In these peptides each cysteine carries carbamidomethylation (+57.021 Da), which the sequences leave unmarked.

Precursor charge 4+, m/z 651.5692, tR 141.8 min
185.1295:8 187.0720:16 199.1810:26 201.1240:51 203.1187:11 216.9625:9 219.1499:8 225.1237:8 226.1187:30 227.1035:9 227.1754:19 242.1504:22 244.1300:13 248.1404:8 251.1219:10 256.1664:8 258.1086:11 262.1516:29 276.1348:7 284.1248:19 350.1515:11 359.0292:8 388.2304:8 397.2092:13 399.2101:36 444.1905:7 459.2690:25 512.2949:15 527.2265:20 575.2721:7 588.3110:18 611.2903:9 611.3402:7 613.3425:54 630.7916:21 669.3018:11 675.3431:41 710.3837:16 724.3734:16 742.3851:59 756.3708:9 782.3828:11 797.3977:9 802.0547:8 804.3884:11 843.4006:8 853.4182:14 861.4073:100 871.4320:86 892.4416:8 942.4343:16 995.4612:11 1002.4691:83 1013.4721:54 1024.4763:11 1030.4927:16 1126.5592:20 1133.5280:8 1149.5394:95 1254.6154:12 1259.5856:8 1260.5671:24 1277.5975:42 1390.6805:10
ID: SITDKPQWDAAIQFMEETLHSR
Probability correct: 99%
Intensity explained: 58%; Measured neutral mass: 2602.248 Da; Order not fixed by the main ion series: S1-I2, T3-A11, S21-R22
Interpreted peaks: 1149.5394 is y9 | 871.4320 is y7 | 1002.4691 is y8 | 742.3851 is y6 | 613.3425 is y5 | 201.1240 is b2 | 1277.5975 is y10 | 399.2101 is y3 | 226.1187 is int(PQ) | 262.1516 is y2 | 1260.5671 is y10-NH3 | 242.1504 is int(IQ) | 630.7916 is y10-NH3++ | 527.2265 is int(PQWD) | 187.0720 is int(DA) | 724.3734 is y6-H2O | 512.2949 is y4 | 853.4182 is y7-H2O | 244.1300 is int(DK) | 258.1086 is int(DAA) | 669.3018 is int(PQWDAA) | 1390.6805 is y11 | 248.1404 is y4-NH3++ | 1259.5856 is y10-H2O | 185.1295 is int(AI) | 256.1664 is int(AAI) | 575.2721 is y9++ | 444.1905 is int(WDAA) | 276.1348 is int(QF)
Apparently also in the isolation window: GPELLTM(+15.99)WFGESEANVR [z=3] - 284.1248 is b3 | 388.2304 is y3 | 397.2092 is b4 | 459.2690 is y4 | 588.3110 is y5 | 611.3402 is b6 | 675.3431 is y6 | 804.3884 is y7 | 861.4073 is y8

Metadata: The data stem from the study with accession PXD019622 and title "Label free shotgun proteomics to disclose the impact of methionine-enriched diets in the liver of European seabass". Taxonomy: Dicentrarchus labrax. Sample conditions: material: liver; time: 85 days of feeding. Peptides were generated by digestion with trypsin. The peptides were measured on Q Exactive.